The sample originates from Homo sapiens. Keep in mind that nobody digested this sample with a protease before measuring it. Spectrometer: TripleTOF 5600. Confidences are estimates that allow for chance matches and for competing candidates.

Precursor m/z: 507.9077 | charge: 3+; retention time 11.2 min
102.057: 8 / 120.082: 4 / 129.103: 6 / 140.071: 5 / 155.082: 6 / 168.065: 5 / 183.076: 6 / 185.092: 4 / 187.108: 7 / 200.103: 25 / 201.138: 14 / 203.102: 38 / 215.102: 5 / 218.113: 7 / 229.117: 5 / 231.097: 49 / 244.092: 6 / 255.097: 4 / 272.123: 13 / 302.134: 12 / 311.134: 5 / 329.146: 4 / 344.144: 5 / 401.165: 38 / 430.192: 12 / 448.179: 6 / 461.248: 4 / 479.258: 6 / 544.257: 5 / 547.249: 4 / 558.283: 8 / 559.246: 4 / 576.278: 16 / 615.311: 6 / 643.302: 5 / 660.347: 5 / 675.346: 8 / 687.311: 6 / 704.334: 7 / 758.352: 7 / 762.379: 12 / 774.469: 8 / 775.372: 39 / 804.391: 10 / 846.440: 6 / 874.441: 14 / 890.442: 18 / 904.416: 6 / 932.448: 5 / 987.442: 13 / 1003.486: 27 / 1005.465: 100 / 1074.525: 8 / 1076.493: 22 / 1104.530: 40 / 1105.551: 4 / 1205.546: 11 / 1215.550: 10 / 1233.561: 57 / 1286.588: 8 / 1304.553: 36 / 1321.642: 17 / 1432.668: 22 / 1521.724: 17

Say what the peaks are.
{"imm E": 102.057, "imm F": 120.082, "internal DV-CO": 187.108, "y2-H2O": 200.103, "a2": 203.102, "internal DV": 215.102, "y2": 218.113, "internal VE": 229.117, "b2": 231.097, "internal QD": 244.092, "y3-NH3": 272.123, "b3": 302.134, "internal EAQ-H2O": 311.134, "internal EAQ": 329.146, "internal DVE": 344.144, "y4-NH3": 401.165, "b4": 430.192, "internal GFQD": 448.179, "internal QKGF": 461.248, "b10-NH3²⁺": 544.257, "b5": 558.283, "b6": 615.311, "b7": 762.379, "b8": 890.442, "b9-H2O": 987.442, "b9": 1005.465, "y10-H2O": 1074.525, "b10": 1104.530, "b10+i": 1105.551, "b11-H2O": 1215.550, "b11": 1233.561, "b12-H2O": 1286.588, "b13": 1432.668, "precursor": 1521.724}

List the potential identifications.
TEAQKGFQDVEAQA, probability 99%

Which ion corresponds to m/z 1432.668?
m/z 1432.668 is identified as b13, representing the first 13 residues (TEAQKGFQDVEAQ), charge 1+.

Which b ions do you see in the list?
b2, b3, b4, b5, b6, b7, b8, b9, b10, b11 and b13.

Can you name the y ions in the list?
y2.